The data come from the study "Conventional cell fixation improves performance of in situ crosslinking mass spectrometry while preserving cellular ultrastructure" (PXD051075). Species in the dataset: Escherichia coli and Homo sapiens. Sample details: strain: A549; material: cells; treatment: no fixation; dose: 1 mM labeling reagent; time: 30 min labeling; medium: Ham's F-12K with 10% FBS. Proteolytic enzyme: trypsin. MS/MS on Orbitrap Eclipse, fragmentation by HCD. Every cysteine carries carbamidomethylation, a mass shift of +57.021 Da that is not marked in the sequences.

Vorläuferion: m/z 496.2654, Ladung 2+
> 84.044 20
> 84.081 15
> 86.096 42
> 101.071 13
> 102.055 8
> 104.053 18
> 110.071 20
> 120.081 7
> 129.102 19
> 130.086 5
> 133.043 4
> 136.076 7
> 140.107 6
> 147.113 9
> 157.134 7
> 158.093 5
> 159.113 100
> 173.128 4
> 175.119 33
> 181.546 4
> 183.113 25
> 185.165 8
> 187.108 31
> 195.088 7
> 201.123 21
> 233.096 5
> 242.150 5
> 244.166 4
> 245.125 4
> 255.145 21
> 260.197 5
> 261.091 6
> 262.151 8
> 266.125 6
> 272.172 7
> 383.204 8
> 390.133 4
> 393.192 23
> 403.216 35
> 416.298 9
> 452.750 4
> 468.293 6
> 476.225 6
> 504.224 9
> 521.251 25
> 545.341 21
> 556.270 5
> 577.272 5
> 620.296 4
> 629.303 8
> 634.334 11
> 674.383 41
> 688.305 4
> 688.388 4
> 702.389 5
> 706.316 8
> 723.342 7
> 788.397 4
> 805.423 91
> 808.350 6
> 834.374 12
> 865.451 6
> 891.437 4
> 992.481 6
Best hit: SVMEELKR (99%)
PTMs: none; Monoisotopic mass: 990.5168 Da; Error: -0.6 ppm; Share of listed intensity explained: 55%; Bond coverage: 6 of 7; Order not shown by the fragments: L6-K7
Explained peaks:
> 84.044 20 immonium E-H2O
> 84.081 15 immonium K-NH3
> 86.096 42 immonium L/I
> 101.071 13 ?
> 102.055 8 immonium E
> 104.053 18 immonium M
> 110.071 20 ?
> 120.081 7 ?
> 129.102 19 ?
> 130.086 5 ?
> 133.043 4 ?
> 136.076 7 ?
> 140.107 6 ?
> 147.113 9 ?
> 157.134 7 ?
> 158.093 5 y1-NH3
> 159.113 100 a2
> 173.128 4 ?
> 175.119 33 y1
> 181.546 4 ?
> 183.113 25 ?
> 185.165 8 ?
> 187.108 31 b2
> 195.088 7 ?
> 201.123 21 ?
> 233.096 5 internal ME-CO
> 242.150 5 ?
> 244.166 4 ?
> 245.125 4 ?
> 255.145 21 ?
> 260.197 5 ?
> 261.091 6 internal ME
> 262.151 8 ?
> 266.125 6 ?
> 272.172 7 ?
> 383.204 8 ?
> 390.133 4 internal MEE
> 393.192 23 ?
> 403.216 35 y6 2+
> 416.298 9 y3
> 452.750 4 y7 2+
> 468.293 6 ?
> 476.225 6 ?
> 504.224 9 ?
> 521.251 25 ?
> 545.341 21 y4
> 556.270 5 ?
> 577.272 5 ?
> 620.296 4 ?
> 629.303 8 ?
> 634.334 11 ?
> 674.383 41 y5
> 688.305 4 ?
> 688.388 4 ?
> 702.389 5 ?
> 706.316 8 ?
> 723.342 7 ?
> 788.397 4 y6-NH3
> 805.423 91 y6
> 808.350 6 ?
> 834.374 12 ?
> 865.451 6 ?
> 891.437 4 ?
> 992.481 6 ?
Another precursor seems to contribute: EVAGHTEQLQMSR/3 at m/z 495.91, with 262.151 is y2; 393.192 is y3; 521.251 is y4; 634.334 is y5; 891.437 is y7; 992.481 is y8